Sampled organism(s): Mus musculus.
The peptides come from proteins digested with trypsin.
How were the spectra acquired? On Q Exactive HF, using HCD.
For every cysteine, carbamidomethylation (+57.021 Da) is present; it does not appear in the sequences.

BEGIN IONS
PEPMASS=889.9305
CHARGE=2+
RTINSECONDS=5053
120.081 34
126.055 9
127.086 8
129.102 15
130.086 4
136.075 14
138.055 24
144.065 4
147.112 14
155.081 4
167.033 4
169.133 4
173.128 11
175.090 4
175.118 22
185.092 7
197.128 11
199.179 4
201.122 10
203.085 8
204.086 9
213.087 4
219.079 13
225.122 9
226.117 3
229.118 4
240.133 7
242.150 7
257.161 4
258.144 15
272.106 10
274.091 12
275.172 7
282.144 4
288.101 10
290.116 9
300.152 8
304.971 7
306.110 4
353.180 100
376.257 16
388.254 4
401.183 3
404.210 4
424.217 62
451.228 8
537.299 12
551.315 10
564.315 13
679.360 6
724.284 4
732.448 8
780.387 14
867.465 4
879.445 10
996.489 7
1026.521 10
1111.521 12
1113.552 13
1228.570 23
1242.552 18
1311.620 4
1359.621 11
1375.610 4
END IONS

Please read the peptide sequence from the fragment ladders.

The 2+ precursor ion, m/z 889.9305, has neutral mass 1777.846 Da.

Starting from water plus a proton (19.018), the y series reads from the C-terminus:
y1 147.112: +128.094 = K
y2 275.172: +128.060 = Q
y3 388.254: +113.082 = L/I
y4 551.315: +163.061 = Y
y ion 996.489: +445.174 = a stretch that the mass alone does not identify
y ion 1111.521: +115.032 = D
y ion 1242.552: +131.031 = M
Last y ion to whole peptide (MH+): 536.30 = a stretch that the mass alone does not identify

b ladder, read from the N-terminal end, beginning with a proton (1.007):
b ion 225.122: +224.115 = a stretch that the mass alone does not identify
b ion 353.180: +128.058 = Q
b ion 424.217: +71.037 = A
b ion 537.299: +113.082 = L/I

Combined: [224.115 Da]QALMD[445.174 Da]YLQK. These steps give only the mass of each gap. Read L as L or I.

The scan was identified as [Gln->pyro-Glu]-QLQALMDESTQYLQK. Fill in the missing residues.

The gap of 224.115 is [Gln->pyro-Glu]-QL, calculated 224.116.
The gap of 445.174 is ESTQ, calculated 445.181.
Peptide mass: 1777.856 Da (calculated).

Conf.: near certain, 99%
Explained peaks:
129.102: y1-18
130.086: y1-17
136.075: Imm-Y
147.112: y1
197.128: a2
225.122: b2
242.150: internal LQ
257.161: y2-18
258.144: y2-17
275.172: y2
353.180: b3
388.254: y3
424.217: b4
537.299: b5
551.315: y4
996.489: y8
1111.521: y9
1242.552: y10